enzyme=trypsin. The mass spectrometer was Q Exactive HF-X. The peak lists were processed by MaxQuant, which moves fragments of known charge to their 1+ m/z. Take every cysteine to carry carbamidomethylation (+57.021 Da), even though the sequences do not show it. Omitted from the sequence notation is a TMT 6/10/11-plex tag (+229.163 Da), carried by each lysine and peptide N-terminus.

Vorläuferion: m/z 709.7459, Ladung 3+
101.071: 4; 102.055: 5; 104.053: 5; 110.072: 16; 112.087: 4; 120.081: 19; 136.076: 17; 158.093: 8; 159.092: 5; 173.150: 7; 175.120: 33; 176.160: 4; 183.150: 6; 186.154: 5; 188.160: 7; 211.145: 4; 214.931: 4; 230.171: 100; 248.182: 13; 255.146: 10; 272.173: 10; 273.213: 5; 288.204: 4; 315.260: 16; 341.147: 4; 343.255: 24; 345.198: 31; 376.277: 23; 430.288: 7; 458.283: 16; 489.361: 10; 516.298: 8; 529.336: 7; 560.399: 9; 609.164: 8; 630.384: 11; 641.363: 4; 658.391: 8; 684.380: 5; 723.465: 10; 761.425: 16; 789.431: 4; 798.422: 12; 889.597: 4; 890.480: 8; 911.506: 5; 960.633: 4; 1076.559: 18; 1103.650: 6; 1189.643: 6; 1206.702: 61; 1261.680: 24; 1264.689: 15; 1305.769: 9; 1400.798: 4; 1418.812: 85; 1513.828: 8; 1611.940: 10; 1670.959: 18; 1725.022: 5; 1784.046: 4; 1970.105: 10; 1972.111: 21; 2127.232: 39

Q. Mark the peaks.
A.
102.055: imm. E
104.053: imm. M
112.087: imm. R-NH3
158.093: y1-NH3
175.120: y1
230.171: intact tag
255.146: y2-NH3
272.173: y2
345.198: b1
430.288: a2
458.283: b2
516.298: y4
684.380: b4
798.422: b5
911.506: b6
1103.650: y7
1611.940: b10
1725.022: b11
2127.232: parent

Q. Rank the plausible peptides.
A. {"DLPENLLTKELMPR": "very high"}

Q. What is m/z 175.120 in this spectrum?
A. The ion y1 gives the peak at m/z 175.120; it corresponds to the last residue (R), charge 1+.